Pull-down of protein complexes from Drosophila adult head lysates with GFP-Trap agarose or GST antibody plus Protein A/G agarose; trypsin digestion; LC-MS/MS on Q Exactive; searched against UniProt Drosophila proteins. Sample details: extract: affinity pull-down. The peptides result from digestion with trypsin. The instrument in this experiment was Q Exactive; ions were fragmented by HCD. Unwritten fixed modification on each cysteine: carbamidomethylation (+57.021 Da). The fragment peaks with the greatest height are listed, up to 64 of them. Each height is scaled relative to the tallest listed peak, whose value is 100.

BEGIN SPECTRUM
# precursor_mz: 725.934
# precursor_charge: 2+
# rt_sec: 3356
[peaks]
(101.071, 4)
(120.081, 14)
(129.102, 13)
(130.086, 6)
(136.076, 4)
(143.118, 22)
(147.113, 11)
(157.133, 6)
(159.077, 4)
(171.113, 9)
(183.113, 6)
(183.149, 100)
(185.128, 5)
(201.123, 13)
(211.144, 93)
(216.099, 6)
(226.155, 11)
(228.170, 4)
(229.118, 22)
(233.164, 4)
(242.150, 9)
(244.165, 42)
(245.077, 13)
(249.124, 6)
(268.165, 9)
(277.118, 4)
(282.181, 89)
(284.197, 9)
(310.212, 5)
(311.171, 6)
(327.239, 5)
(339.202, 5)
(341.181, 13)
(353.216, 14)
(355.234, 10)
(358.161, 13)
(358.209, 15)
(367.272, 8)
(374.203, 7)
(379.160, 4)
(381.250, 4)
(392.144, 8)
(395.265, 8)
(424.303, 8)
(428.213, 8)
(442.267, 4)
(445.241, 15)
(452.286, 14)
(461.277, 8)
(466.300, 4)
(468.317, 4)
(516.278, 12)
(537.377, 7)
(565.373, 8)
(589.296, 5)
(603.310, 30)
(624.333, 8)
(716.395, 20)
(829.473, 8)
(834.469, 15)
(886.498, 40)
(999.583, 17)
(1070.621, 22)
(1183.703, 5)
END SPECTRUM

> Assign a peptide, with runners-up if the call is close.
{"AVPLALGLISASNPK": "99%"}

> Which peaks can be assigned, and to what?
129.102: y1-H2O
130.086: y1-NH3
143.118: a2
147.113: y1
171.113: b2
226.155: y2-H2O
242.150: internal ALG
244.165: y2
268.165: b3
282.181: internal PLA
284.197: internal LGL
310.212: internal VPL
341.181: y3-NH3
355.234: internal LALG
358.209: y3
381.250: b4
395.265: internal PLAL
428.213: y4-NH3
445.241: y4
452.286: b5
516.278: y5
537.377: a6
565.373: b6
603.310: y6
716.395: y7
829.473: y8
886.498: y9
999.583: y10
1070.621: y11
1183.703: y12

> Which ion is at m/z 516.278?
m/z 516.278 is assigned as y5, that is, the last 5 residues (ASNPK), charge 1+.

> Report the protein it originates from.
26S proteasome non-ATPase regulatory subunit 2 (Rpn1, Q9VW54), residues 700 to 714.

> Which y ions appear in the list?
y1, y2, y3, y4, y5, y6, y7, y8, y9, y10, y11 and y12.

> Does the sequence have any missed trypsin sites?
No.